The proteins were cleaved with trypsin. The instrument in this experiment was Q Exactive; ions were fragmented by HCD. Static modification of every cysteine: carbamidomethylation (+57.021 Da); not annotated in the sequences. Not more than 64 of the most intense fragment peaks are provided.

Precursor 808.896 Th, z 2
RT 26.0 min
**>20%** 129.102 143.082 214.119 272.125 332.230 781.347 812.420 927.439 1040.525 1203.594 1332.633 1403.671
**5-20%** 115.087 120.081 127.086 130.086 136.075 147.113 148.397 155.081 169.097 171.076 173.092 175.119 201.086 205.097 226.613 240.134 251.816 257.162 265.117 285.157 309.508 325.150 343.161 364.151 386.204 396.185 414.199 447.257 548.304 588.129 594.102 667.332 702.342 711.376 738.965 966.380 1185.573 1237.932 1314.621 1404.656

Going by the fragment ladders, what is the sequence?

Since the precursor at m/z 808.896 has charge 2+, its neutral mass is 1615.777 Da.

Reading from the C-terminal end, the y series starts at water plus a proton (19.018):
y1 147.113: +128.095 = K
y3 332.230: +185.117 = a gap consistent with G + K
y4 447.257: +115.027 = D
y5 548.304: +101.047 = T
y7 812.420: +264.116 = a gap consistent with T + Y
y8 927.439: +115.019 = D
y9 1040.525: +113.086 = L/I
y10 1203.594: +163.069 = Y
y11 1332.633: +129.039 = E
y12 1403.671: +71.038 = A
MH+ minus the last y ion: 213.11 = a gap consistent with G + R, or N + V

The b-ion series, read from the N-terminus, with a start of 1.007 (one proton):
b2 143.082: +142.075 = tentatively A + A
b3 214.119: +71.037 = A
b4 285.157: +71.038 = A
b5 414.199: +129.042 = E

The steps fix {142.075}AAEYLD{264.116}TD{185.117}K, where a mass stands for residues that they leave open. Each L may be isoleucine.

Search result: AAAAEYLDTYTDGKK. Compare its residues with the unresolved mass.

142.075 Da is AA, whose residues add up to 142.074.
264.116 Da is TY, whose residues add up to 264.111.
185.117 Da is GK, whose residues add up to 185.116.
Whole peptide: calculated 1615.773 Da, measured 1615.777.

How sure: 99%
What each peak is: 115.087 = a2 | 129.102 = y1-H2O | 130.086 = y1-NH3 | 136.075 = immonium Y | 143.082 = b2 | 147.113 = y1 | 173.092 = int(AE-CO) | 201.086 = int(AE) | 214.119 = b3 | 257.162 = a4 | 265.117 = int(TY) | 272.125 = int(AAE) | 285.157 = b4 | 332.230 = y3 | 343.161 = int(AAAE) | 364.151 = int(AEY) | 386.204 = a5 | 396.185 = b5-H2O | 414.199 = b5 | 447.257 = y4 | 548.304 = y5 | 702.342 = y12++ | 812.420 = y7 | 927.439 = y8 | 1040.525 = y9 | 1185.573 = y10-H2O | 1203.594 = y10 | 1314.621 = y11-H2O | 1332.633 = y11 | 1403.671 = y12